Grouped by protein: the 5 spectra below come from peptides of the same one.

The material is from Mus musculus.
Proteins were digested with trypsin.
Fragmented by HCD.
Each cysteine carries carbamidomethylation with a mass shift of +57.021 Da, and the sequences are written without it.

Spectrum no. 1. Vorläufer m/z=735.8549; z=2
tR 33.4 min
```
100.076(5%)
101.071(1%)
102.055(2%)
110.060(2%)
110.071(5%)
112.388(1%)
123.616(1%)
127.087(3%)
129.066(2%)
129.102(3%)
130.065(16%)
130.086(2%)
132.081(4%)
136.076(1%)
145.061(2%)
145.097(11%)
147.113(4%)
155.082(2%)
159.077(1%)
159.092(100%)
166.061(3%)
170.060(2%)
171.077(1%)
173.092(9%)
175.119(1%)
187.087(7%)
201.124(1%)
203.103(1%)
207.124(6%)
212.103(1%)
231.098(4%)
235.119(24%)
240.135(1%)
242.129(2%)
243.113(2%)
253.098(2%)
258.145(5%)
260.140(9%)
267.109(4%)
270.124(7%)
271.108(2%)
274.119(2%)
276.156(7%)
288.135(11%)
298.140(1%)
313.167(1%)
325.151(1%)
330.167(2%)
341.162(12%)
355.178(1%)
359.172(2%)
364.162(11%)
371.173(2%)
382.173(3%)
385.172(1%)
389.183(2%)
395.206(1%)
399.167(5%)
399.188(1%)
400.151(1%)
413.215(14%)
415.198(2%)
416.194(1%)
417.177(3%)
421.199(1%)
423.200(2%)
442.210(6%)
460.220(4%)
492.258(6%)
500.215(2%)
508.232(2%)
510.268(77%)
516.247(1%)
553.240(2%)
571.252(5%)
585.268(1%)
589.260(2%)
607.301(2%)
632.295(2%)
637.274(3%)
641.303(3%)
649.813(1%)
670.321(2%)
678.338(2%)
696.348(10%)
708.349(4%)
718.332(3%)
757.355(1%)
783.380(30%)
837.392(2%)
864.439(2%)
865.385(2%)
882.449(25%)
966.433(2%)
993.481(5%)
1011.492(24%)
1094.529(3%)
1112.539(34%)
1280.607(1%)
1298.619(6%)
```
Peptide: ATWTEVSWPHEK [99%]
Marked peaks: imm. E (102.06), imm. H (110.07), y1-18 (129.10), y1-17 (130.09), a2 (145.10), y1 (147.11), b2-18 (155.08), imm. W (159.09), b2 (173.09), int TE-28 (203.10), int PH-28 (207.12), int TE (231.10), int PH (235.12), y2-18 (258.15), int TW-28 (260.14), int HE (267.11), int TW-18 (270.12), int SW (274.12), y2 (276.16), int TW (288.14), int TEV (330.17), b3-18 (341.16), b3 (359.17), int PHE (364.16), int SWP (371.17), int TWT (389.18), y3-18 (395.21), int WTE-18 (399.17), y3 (413.22), int WTE (417.18), int WPH (421.20), b4-18 (442.21), b4 (460.22), y4-18 (492.26), int SWPH (508.23), y4 (510.27), int WTEV (516.25), b5-18 (571.25), b5 (589.26), y10-17^2 (641.30), y10^2 (649.81), b6-18 (670.32), y5-18 (678.34), y5 (696.35), b7-18 (757.36), y6 (783.38), y7-18 (864.44), y7 (882.45), y8-18 (993.48), y8 (1011.49), y9-18 (1094.53), y9 (1112.54), y10-18 (1280.61), y10 (1298.62)

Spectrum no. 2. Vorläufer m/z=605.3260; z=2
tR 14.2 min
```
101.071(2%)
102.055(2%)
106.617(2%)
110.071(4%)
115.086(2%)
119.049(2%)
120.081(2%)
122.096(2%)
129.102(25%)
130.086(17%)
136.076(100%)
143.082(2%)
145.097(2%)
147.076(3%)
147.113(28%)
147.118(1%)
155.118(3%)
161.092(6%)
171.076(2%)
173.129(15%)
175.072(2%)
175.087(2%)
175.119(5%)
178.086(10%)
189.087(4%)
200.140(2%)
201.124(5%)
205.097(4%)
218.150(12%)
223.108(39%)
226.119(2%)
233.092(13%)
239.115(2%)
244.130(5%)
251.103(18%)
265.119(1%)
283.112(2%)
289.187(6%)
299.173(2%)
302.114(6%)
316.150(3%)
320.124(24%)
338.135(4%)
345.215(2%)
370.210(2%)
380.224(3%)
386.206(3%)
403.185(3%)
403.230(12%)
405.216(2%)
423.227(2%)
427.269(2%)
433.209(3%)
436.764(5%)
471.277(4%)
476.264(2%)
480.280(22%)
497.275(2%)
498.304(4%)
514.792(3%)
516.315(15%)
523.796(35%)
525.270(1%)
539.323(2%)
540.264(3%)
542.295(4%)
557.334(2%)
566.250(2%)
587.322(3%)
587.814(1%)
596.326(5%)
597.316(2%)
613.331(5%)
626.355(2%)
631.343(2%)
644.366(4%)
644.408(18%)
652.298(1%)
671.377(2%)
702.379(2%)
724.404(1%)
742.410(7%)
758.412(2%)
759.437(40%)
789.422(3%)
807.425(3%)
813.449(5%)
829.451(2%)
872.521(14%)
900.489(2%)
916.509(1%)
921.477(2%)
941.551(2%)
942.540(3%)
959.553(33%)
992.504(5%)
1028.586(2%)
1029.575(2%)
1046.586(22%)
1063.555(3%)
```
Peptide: YSSIDKLNAAK [99%]
Marked peaks: int AA-28 (115.09), y1-18 (129.10), y1-17 (130.09), imm. Y (136.08), int AA (143.08), int SS-28 (147.08), y1 (147.11), int SS (175.07), y2-18 (200.14), y2-17 (201.12), y2 (218.15), a2 (223.11), b2-18 (233.09), int DK (244.13), b2 (251.10), y3 (289.19), int LNA (299.17), int SID (316.15), b3-18 (320.12), b3 (338.14), int LNAA (370.21), y7^2 (380.22), y4-17 (386.21), int SSID (403.19), y4 (403.23), int KLNA (427.27), b4-18 (433.21), y8^2 (436.76), y9-18^2 (471.28), y9^2 (480.28), y10-18^2 (514.79), y5 (516.32), y10^2 (523.80), b5 (566.25), p-18^2 (596.33), y6 (644.41), y7-17 (742.41), y7 (759.44), b7-18 (789.42), b7 (807.43), y8 (872.52), b8 (921.48), y9 (959.55), b9 (992.50), y10 (1046.59)

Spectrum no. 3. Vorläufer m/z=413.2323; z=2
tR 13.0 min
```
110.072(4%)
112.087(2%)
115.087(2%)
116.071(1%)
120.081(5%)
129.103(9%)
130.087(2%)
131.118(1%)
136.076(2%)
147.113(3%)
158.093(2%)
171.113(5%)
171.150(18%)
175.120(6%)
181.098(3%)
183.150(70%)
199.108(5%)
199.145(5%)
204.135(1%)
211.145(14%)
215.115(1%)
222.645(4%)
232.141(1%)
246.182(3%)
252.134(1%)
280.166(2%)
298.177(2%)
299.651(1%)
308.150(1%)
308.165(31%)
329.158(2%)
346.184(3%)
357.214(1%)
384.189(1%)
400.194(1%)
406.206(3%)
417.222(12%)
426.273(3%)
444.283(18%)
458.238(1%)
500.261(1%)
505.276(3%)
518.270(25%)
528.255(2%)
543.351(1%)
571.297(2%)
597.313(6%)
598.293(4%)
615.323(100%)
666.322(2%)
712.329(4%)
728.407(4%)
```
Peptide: PLPTANGR [99%]
Marked peaks: imm. R-17 (112.09), y1-17 (158.09), int PT-28 (171.11), y1 (175.12), int PT-18 (181.10), a2 (183.15), int PT (199.11), b2 (211.15), y2-17 (215.12), y2 (232.14), y6-17^2 (299.65), y6^2 (308.17), y3-17 (329.16), y3 (346.18), int PTAN (384.19), y4-17 (400.19), y4 (417.22), y5-18 (500.26), y5 (518.27), y6-18 (597.31), y6-17 (598.29), y6 (615.32), y7 (728.41)

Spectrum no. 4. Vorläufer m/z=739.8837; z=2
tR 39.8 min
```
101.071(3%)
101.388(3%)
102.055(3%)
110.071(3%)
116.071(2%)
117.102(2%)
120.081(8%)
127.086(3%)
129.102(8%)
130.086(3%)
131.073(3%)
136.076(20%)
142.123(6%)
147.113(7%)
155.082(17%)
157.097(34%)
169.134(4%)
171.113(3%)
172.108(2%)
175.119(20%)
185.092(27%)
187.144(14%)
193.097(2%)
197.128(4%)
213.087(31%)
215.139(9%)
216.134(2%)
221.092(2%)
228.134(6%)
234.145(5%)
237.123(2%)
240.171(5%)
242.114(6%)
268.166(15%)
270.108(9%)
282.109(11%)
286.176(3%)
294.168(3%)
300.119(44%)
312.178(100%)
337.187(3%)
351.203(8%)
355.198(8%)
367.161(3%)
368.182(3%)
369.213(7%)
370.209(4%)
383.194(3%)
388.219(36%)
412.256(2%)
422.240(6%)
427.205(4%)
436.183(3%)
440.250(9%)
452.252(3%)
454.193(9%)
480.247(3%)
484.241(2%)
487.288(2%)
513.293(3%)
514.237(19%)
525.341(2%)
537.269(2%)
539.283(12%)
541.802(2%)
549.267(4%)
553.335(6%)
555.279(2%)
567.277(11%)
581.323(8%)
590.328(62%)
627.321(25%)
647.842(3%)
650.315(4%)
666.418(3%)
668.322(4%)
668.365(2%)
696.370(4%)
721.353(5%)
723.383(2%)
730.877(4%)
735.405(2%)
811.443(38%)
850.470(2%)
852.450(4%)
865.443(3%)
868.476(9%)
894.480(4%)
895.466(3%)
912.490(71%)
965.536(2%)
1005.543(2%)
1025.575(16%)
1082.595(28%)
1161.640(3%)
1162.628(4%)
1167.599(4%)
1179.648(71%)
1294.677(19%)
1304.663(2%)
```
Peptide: SPDPGLTALLSDHR [99%]
Marked peaks: imm. H (110.07), int PG-28 (127.09), int PG (155.08), a2 (157.10), int GL (171.11), y1 (175.12), b2 (185.09), int LT-28 (187.14), int LT-18 (197.13), int PD (213.09), int LT (215.14), int PGL (268.17), int DPG (270.11), b3-18 (282.11), int LTA (286.18), y2-18 (294.17), b3 (300.12), y2 (312.18), int PDPG (367.16), int PGLT (369.21), int DPGL (383.19), y3 (427.21), b5-18 (436.18), int PGLTA (440.25), b5 (454.19), int PDPGL (480.25), y9^2 (513.29), y4 (514.24), a6 (539.28), y10^2 (541.80), b6-18 (549.27), int PGLTAL (553.34), b6 (567.28), y11-18^2 (581.32), y11^2 (590.33), y5 (627.32), y12^2 (647.84), b7-18 (650.32), b7 (668.32), y13^2 (696.37), b8-18 (721.35), y6-17 (723.38), p-18^2 (730.88), y7 (811.44), b9 (852.45), y8-18 (894.48), y8-17 (895.47), y8 (912.49), b10 (965.54), y9 (1025.58), y10 (1082.60), y11-18 (1161.64), y11-17 (1162.63), b12 (1167.60), y11 (1179.65), y12 (1294.68)

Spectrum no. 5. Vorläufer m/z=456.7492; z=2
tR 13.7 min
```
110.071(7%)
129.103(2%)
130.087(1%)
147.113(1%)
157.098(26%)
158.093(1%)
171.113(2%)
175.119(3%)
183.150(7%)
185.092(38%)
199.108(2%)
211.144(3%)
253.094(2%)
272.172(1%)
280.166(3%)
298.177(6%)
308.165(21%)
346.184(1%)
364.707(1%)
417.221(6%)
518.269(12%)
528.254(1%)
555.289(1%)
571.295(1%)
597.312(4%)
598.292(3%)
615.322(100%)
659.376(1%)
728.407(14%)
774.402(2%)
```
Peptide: SPLPTANGR [99%]
Marked peaks: a2 (157.10), y1-17 (158.09), int PT-28 (171.11), y1 (175.12), int PL-28 (183.15), b2 (185.09), int PT (199.11), int PL (211.14), b3-18 (280.17), b3 (298.18), y6^2 (308.17), y3 (346.18), y7^2 (364.71), y4 (417.22), y5 (518.27), y6-18 (597.31), y6-17 (598.29), y6 (615.32), y7 (728.41)

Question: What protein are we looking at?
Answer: Hemopexin (Hpx, Q91X72).

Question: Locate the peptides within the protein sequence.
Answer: SPLPTANGR (24-32), PLPTANGR (25-32), SPDPGLTALLSDHR (256-269), ATWTEVSWPHEK (389-400), YSSIDKLNAAK (434-444).

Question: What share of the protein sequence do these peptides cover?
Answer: A total of 46 of 460 residues (10%).